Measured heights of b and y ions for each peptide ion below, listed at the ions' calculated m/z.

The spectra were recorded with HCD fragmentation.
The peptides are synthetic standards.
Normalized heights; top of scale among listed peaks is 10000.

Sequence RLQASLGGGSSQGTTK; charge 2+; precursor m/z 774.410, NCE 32
147.113 / 9302 (y1+)
248.160 / 10000 (y2+)
349.208 / 4199 (y3+)
406.230 / 8599 (y4+)
469.288 / 2600 (b4+)
556.320 / 2300 (b5+)
600.310 / 4199 (b13++)
621.320 / 2400 (y6+)
669.404 / 7300 (b6+)
726.426 / 3000 (b7+)
783.447 / 3101 (b8+)
822.395 / 2400 (y9+)
840.469 / 5098 (b9+)
879.417 / 3301 (y10+)
927.501 / 6299 (b10+)
1014.533 / 8398 (b11+)
1079.533 / 3601 (y12+)
1142.591 / 9102 (b12+)
1199.613 / 5801 (b13+)
1300.660 / 6401 (b14+)
1401.708 / 3301 (b15+)

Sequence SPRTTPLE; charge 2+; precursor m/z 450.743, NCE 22
148.060 / 6499 (y1+)
261.145 / 200 (y2+)
272.148 / 100 (b5++)
320.674 / 4399 (b6++)
341.193 / 200 (b3+)
358.197 / 2400 (y3+)
377.216 / 3000 (b7++)
442.241 / 800 (b4+)
543.289 / 4500 (b5+)
716.394 / 100 (y6+)
753.425 / 10000 (b7+)

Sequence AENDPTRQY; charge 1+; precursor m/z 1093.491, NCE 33
466.241 / 400 (y3+)
664.341 / 10000 (y5+)
784.358 / 500 (b7+)
893.411 / 600 (y7+)
912.417 / 200 (b8+)

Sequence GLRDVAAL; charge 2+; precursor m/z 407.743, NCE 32
132.102 / 5801 (y1+)
203.139 / 2600 (y2+)
327.214 / 200 (b3+)
442.241 / 7798 (b4+)
541.309 / 7500 (b5+)
612.346 / 10000 (b6+)
683.383 / 4399 (b7+)

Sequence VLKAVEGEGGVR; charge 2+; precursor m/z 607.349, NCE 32
175.119 / 500 (y1+)
213.160 / 1000 (b2+)
341.255 / 500 (b3+)
388.230 / 1100 (y4+)
412.292 / 2600 (b4+)
501.272 / 9702 (y10++)
511.360 / 700 (b5+)
517.273 / 300 (y5+)
557.814 / 1899 (y11++)
574.294 / 3201 (y6+)
640.403 / 300 (b6+)
703.337 / 4800 (y7+)
802.405 / 5898 (y8+)
873.442 / 10000 (y9+)
1001.537 / 3301 (y10+)
1114.621 / 200 (y11+)

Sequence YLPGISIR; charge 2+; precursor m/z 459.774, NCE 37
175.119 / 1500 (y1+)
277.155 / 400 (b2+)
288.203 / 300 (y2+)
321.700 / 3401 (y6++)
375.235 / 1801 (y3+)
488.319 / 1700 (y4+)
545.341 / 8999 (y5+)
642.393 / 10000 (y6+)

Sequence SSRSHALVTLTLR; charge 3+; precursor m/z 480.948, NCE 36
175.119 / 2500 (y1+)
278.135 / 4600 (b5++)
288.203 / 500 (y2+)
313.654 / 10000 (b6++)
331.172 / 400 (b3+)
370.196 / 2900 (b7++)
389.251 / 2100 (y3+)
418.204 / 300 (b4+)
419.730 / 400 (b8++)
502.335 / 2700 (y4+)
555.263 / 3999 (b5+)
603.382 / 9199 (y5+)
626.300 / 5298 (b6+)
702.451 / 5098 (y6+)
739.385 / 1700 (b7+)
815.535 / 1801 (y7+)
838.453 / 200 (b8+)
886.572 / 400 (y8+)

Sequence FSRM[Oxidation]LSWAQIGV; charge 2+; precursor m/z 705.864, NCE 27
118.086 / 1000 (y1+)
175.108 / 2400 (y2+)
288.192 / 5098 (y3+)
416.250 / 1300 (y4+)
462.723 / 900 (b7++)
487.287 / 900 (y5+)
498.242 / 2700 (b8++)
562.271 / 9702 (b9++)
618.813 / 4099 (b10++)
647.324 / 800 (b11++)
651.328 / 1600 (b5+)
738.360 / 1801 (b6+)
924.440 / 3101 (b7+)
995.477 / 3799 (b8+)
1123.535 / 10000 (b9+)
1236.619 / 600 (b10+)

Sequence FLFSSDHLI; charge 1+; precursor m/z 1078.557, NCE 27
261.160 / 800 (b2+)
382.245 / 3301 (y3+)
408.228 / 300 (b3+)
497.272 / 800 (y4+)
584.304 / 1100 (y5+)
671.336 / 2000 (y6+)
697.319 / 1000 (b6+)
818.404 / 1801 (y7+)
834.378 / 8398 (b7+)
947.462 / 10000 (b8+)

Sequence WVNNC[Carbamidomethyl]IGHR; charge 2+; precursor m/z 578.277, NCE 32
175.119 / 1700 (y1+)
286.155 / 900 (b2+)
312.178 / 400 (y2+)
369.199 / 1899 (y3+)
435.704 / 400 (y7++)
482.283 / 400 (y4+)
485.238 / 800 (y8++)
642.314 / 900 (y5+)
756.357 / 1600 (y6+)
870.400 / 10000 (y7+)
969.468 / 2400 (y8+)